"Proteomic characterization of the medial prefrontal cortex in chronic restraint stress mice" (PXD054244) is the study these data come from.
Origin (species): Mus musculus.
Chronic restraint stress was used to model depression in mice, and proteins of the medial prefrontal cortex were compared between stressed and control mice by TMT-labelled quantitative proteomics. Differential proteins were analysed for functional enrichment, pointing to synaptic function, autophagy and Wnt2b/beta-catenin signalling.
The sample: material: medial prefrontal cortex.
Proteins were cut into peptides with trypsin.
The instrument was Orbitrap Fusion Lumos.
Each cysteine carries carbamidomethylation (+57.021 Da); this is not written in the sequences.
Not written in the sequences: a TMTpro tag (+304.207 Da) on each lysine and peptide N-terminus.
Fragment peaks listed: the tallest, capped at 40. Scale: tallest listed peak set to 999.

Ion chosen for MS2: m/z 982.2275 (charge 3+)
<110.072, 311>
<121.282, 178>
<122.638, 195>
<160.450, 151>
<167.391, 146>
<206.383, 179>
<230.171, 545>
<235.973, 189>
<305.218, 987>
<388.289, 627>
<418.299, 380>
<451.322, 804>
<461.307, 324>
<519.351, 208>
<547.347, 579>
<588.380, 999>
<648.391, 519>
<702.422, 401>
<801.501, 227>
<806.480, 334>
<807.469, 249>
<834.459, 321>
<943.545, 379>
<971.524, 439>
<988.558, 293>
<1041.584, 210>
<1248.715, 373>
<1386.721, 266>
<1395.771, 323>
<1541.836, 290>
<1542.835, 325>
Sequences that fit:
#1 IETWHKPDLGTQENVHK [99%]
Elemental formula: C114[13C]21H213N29[15N]6O37 | Monoisotopic mass: 2943.6388 Da | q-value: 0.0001 | Observed mass: 2943.661 Da | Order not fixed by the main ion series: P7-E13, N14-V15
Marked peaks: 451.322 y1+ | 588.380 y2+ | 801.501 y4+ | 1541.836 y11+ | 418.299 b1+ | 547.347 b2+ | 648.391 b3+ | 834.459 b4+ | 971.524 b5+ | 702.422 b6++ | 1041.584 y6-NH3+ | 519.351 a2+ | 806.480 a4+ | 110.072 imm(H) | 305.218 whole tag | 1542.835 y11+ isotope